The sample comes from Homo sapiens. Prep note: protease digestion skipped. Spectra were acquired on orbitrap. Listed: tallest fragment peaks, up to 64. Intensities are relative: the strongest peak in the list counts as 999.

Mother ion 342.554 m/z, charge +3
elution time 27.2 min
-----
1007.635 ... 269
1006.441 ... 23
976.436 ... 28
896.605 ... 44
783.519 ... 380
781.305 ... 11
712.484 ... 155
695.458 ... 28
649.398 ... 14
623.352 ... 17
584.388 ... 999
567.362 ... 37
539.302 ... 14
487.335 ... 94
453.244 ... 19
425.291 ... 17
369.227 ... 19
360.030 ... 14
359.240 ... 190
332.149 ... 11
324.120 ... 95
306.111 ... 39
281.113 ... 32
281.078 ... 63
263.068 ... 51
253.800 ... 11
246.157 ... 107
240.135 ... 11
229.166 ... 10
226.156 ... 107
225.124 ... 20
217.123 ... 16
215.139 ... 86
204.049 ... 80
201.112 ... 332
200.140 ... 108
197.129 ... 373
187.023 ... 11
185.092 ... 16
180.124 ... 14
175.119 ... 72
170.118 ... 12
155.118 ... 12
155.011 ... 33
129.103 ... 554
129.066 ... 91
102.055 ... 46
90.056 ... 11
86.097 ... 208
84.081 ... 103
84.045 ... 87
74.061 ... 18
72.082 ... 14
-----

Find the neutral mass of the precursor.
1024.640 Da, i.e. (m/z − 1.00728) × 3.

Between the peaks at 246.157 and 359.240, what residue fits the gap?
A residue mass of 113.084, that of leucine or isoleucine (L/I), matches the observed gap of 113.083.

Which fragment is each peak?
  84.05 immonium E-H2O
  84.08 immonium K-NH3
  86.10 immonium L/I
  102.06 a1
  175.12 y1
  180.12 y3^2
  200.14 internal AK
  215.14 a2
  225.12 b2-H2O
  226.16 internal KP
  246.16 y2
  359.24 y3
  487.34 y4
  567.36 y5-NH3
  584.39 y5
  649.40 b6-H2O
  695.46 y6-NH3
  712.48 y6
  783.52 y7
  896.61 y8

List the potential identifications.
  EIAKPKLAR, probability 0.99

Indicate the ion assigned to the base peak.
For m/z 584.388, the assignment is y5: the last 5 residues (PKLAR), charge 1+.

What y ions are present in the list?
y1, y2, y3, y4, y5, y6, y7 and y8.

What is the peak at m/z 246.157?
The ion at m/z 246.157 is y2, corresponding to the last 2 residues (AR), charge 1+.